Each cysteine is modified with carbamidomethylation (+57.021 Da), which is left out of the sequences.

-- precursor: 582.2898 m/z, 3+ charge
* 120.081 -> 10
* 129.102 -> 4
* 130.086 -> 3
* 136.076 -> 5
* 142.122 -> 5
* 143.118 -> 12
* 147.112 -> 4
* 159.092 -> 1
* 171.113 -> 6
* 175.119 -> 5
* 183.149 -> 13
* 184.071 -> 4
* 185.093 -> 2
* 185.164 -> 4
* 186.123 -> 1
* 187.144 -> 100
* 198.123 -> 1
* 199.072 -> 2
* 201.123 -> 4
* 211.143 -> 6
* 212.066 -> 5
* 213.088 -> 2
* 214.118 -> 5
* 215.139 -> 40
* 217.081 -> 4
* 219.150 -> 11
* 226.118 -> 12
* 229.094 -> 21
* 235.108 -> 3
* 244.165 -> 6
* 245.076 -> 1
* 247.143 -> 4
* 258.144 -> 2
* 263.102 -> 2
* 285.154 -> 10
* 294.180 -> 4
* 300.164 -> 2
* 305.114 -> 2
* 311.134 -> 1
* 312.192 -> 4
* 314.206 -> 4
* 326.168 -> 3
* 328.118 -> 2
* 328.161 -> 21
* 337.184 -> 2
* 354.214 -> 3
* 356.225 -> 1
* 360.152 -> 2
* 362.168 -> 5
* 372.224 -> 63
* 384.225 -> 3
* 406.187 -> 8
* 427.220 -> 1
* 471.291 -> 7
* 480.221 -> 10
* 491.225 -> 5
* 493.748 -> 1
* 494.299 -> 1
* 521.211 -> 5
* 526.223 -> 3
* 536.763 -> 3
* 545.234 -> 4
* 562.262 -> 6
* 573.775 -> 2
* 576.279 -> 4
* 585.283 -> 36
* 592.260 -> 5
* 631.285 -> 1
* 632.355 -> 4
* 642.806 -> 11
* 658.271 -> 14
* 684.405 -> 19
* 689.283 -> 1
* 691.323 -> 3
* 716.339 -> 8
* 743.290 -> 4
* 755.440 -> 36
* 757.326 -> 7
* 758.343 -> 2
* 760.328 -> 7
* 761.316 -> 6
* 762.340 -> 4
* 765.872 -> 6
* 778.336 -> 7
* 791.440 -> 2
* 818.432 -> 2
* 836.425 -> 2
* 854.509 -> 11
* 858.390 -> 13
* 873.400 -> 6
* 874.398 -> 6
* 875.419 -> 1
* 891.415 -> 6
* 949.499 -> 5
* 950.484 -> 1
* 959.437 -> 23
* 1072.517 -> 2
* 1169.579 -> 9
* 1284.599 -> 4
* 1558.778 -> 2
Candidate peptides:
1. TIVFDPITTVHDACR 90%
Monoisotopic mass: 1743.8614 Da; Precursor error: -7.9 ppm; Intensity explained: 49%; Source protein: Talin-2 (PSYICH_LOCUS14856, A0A9P0D632); Organism: Psylliodes chrysocephalus; Order not shown by the fragments: T1-I2, T9-V10, A13-C14
Peaks accounted for:
a(2): 187.144
b(2): 215.139
y(10)^2: 585.283
y(8): 959.437
y(5): 658.271
y(7): 858.390
internal-PI-CO: 183.149
internal-VF-CO: 219.150
y(11)^2: 642.806
imm F: 120.081
y(8)^2: 480.221
y(10): 1169.579
y(3): 406.187
y(12)^2: 716.339
internal-PI: 211.143
y(13)^2: 765.872
y(1): 175.119
internal-VFD: 362.168
y(4): 521.211
internal-PIT: 312.192
b(3): 314.206
y(10)-H2O^2: 576.279
internal-VF: 247.143
y(11): 1284.599
internal-TV: 201.123
internal-PIT-H2O: 294.180
y(9)^2: 536.763
internal-FD-CO: 235.108
internal-FD: 263.102
internal-FDP: 360.152
y(9): 1072.517
internal-DP-CO: 185.093
internal-DP: 213.088
internal-DPIT: 427.220

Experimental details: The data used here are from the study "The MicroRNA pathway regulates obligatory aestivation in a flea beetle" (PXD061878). The specimen is from Psylliodes chrysocephalus. Sample details: material: whole body, adult females (pool of 4). Cleaved with trypsin. Run on Q Exactive, fragmented with HCD.